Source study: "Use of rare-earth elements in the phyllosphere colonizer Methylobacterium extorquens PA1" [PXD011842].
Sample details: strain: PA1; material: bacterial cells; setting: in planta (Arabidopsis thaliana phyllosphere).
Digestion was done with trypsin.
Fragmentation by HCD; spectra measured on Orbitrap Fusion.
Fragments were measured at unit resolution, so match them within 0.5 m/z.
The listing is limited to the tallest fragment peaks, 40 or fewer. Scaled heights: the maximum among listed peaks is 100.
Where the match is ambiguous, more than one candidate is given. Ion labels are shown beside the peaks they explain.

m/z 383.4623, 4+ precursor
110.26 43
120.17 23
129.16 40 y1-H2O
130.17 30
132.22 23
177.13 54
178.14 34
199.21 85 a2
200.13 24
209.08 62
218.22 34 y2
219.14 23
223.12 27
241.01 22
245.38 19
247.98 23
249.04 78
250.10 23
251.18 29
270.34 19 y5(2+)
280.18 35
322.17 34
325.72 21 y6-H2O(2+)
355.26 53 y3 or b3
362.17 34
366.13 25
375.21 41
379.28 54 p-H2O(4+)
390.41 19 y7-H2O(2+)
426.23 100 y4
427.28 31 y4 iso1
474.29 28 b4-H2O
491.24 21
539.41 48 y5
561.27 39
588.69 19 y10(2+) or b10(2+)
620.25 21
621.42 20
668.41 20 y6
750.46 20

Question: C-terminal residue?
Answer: Lysine (K).

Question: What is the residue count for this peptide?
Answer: Residue count: 13.

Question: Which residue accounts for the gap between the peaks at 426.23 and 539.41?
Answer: The separation is 113.18, consistent with leucine or isoleucine (L/I) at residue mass 113.08.

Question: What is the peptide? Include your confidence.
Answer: LLQHIEEEIAHAK
ID confidence: 0.99

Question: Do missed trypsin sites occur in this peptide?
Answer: No, none.

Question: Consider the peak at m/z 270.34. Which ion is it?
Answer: Identity of m/z 270.34: y5(2+) - the last 5 residues (IAHAK), charge 2+.

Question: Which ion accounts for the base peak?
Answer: For m/z 426.23, the assignment is y4: the last 4 residues (AHAK), charge 1+.